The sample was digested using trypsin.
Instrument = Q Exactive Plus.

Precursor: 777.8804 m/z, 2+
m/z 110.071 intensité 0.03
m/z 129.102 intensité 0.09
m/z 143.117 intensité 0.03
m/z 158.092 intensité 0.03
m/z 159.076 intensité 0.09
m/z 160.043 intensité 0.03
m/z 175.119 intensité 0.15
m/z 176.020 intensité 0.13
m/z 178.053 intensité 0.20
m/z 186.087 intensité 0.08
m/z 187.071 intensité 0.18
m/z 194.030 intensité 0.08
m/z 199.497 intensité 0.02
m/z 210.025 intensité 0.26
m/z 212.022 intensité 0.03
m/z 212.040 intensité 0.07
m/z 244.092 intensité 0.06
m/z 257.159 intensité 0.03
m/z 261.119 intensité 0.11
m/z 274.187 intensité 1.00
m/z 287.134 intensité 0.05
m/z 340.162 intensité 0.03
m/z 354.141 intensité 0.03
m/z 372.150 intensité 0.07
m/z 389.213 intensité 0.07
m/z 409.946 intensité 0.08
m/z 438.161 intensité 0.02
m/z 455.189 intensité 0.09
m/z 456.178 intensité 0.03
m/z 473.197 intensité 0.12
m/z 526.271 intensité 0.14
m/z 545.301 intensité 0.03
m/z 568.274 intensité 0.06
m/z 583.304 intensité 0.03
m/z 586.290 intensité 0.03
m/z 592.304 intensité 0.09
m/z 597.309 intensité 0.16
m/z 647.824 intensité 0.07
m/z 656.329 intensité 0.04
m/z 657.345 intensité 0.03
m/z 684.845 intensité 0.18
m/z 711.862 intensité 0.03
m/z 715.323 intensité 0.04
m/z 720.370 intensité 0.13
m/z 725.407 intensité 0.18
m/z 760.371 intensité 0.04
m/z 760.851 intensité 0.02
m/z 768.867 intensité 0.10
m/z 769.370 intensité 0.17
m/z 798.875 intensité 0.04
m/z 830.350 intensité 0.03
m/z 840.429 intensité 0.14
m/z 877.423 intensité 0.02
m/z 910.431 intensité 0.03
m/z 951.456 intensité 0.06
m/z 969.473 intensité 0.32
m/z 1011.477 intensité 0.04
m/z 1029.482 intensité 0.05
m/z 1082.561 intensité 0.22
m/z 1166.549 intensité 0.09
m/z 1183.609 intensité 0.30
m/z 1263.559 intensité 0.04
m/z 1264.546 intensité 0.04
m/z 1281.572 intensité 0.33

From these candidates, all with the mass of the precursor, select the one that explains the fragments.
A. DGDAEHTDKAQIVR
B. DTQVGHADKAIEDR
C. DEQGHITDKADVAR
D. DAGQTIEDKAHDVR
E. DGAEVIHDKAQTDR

Option: D; peptide: DAGQTIEDKAHDVR.

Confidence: 99%
Marked peaks: 175.119 (y1); 274.187 (y2); 389.213 (y3); 526.271 (y4); 597.309 (y5); 725.407 (y6); 840.429 (y7); 969.473 (y8); 1082.561 (y9); 1183.609 (y10); 592.304 (y10++); 656.329 (y11++); 684.845 (y12++); 720.370 (y13++); 187.071 (b2); 244.092 (b3); 372.150 (b4); 473.197 (b5); 715.323 (b7); 830.350 (b8); 1029.482 (b10); 1166.549 (b11); 1281.572 (b12); 158.092 (y1-NH3); 257.159 (y2-NH3); 951.456 (y8-H2O); 583.304 (y10-H2O++); 647.824 (y11-NH3++); 354.141 (b4-H2O); 455.189 (b5-H2O); 568.274 (b6-H2O); 1011.477 (b10-H2O); 1263.559 (b12-H2O); 1264.546 (b12-NH3); 159.076 (a2); 768.867 (precursor-H2O++); 769.370 (precursor-NH3++); 186.087 (internal-GQ); 287.134 (internal-GQT); 110.071 (H immonium)